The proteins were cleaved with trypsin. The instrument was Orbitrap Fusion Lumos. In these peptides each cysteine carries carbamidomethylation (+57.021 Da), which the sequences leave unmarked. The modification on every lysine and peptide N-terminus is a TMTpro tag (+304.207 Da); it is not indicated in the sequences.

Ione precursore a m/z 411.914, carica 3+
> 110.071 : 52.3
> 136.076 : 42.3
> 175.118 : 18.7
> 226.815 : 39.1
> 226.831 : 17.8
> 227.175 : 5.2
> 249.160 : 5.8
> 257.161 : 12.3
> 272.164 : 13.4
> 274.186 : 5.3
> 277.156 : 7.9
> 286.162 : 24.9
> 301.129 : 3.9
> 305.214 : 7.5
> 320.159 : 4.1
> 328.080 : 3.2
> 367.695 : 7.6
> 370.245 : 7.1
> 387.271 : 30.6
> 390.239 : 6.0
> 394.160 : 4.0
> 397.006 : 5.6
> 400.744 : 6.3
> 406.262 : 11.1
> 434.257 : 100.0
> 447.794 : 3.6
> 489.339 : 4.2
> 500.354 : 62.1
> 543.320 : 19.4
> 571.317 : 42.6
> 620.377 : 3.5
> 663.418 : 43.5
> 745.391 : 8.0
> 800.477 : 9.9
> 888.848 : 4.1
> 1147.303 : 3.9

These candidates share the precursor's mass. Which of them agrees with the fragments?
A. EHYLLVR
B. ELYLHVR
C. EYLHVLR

Best fit: A

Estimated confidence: firm, 99%
Interpreted peaks: 110.071 immonium H, 136.076 immonium Y, 175.118 y1, 227.175 int LL, 257.161 y2-NH3, 274.186 y2, 277.156 b2-H2O 2+, 286.162 b2 2+, 301.129 int HY, 305.214 intact tag, 367.695 b3 2+, 370.245 y3-NH3, 387.271 y3, 390.239 int YLL, 400.744 y6 2+, 406.262 a1, 434.257 b1, 500.354 y4, 543.320 a2, 571.317 b2, 663.418 y5, 800.477 y6